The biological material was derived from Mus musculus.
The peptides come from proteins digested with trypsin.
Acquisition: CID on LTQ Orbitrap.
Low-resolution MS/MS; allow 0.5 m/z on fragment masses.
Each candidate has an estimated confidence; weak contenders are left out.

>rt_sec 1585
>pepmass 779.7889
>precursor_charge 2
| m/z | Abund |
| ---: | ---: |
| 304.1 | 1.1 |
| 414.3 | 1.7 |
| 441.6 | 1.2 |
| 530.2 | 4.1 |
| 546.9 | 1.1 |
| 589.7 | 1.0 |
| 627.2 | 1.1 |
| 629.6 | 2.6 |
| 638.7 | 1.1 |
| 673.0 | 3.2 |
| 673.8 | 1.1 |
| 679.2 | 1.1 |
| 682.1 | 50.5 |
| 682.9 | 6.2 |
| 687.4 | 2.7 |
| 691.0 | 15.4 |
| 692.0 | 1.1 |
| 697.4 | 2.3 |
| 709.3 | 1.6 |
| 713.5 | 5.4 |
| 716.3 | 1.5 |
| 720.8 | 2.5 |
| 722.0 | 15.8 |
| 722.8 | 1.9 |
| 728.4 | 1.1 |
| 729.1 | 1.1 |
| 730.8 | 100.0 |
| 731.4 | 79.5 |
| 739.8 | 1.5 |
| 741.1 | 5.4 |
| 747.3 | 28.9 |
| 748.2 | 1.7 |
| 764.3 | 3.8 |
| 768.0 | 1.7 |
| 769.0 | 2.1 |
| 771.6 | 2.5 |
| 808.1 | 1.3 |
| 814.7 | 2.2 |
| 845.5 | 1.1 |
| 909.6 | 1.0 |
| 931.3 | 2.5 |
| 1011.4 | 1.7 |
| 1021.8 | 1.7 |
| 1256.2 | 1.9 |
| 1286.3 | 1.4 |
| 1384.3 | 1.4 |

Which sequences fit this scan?
KGS[Phospho]WGHES[Phospho]PEER, almost certain, 99%

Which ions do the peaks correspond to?
y4	530.2
y5	697.4
y10++	687.4
y6-H3PO4	728.4
b7-H3PO4	764.3
b8-H3PO4	931.3
parent-H3PO4++	730.8
parent-NH3++	771.6

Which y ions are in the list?
y4, y5 and y10.

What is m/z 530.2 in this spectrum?
m/z 530.2 is labelled y4, which refers to the last 4 residues (PEER), charge 1+.